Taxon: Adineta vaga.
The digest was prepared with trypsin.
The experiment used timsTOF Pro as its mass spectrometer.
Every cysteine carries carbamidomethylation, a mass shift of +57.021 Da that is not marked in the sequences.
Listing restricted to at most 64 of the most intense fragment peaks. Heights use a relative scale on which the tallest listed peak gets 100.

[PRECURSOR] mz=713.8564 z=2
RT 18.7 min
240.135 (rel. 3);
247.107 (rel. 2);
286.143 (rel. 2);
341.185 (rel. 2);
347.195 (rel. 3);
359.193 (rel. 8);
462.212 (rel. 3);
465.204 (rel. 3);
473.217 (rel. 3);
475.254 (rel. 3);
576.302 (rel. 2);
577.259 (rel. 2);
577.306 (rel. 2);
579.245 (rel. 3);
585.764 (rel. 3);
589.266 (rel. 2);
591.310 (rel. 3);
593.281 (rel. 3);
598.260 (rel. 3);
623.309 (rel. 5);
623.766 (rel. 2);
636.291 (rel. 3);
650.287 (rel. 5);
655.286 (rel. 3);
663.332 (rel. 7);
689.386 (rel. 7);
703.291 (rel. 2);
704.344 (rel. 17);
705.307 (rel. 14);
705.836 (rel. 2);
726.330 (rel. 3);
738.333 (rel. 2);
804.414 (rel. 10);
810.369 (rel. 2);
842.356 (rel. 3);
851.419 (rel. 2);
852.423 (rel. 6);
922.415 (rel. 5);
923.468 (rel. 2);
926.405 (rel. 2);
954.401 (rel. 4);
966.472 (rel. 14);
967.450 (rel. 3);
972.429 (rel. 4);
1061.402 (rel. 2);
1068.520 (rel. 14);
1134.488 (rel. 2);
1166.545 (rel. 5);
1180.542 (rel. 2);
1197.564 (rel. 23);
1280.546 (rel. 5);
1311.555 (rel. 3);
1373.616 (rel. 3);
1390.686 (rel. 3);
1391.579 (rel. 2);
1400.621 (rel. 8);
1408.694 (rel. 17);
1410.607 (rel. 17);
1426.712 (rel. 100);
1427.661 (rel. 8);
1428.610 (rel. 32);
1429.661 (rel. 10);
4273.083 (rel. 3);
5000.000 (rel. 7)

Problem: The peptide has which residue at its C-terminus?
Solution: K, that is, lysine.

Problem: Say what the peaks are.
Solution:
347.195  y3+ +AEK
475.254  y4+ +Q
576.302  y5+ +T
689.386  y6+ +L
804.414  y7+ +D
1068.520  y9+ +TY
1197.564  y10+ +E
663.332  y11++ +K
359.193  b3+ +TKE
623.309  b5+ +TY
738.333  b6+ +D
851.419  b7+ +L
1180.542  y10-NH3+
341.185  b3-H2O+
1426.712  prec+

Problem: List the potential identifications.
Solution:
  TKETYDLTQAEK, confident, 99%

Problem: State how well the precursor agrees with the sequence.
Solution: m/z (calc) = 713.8566; error = -0.3 ppm.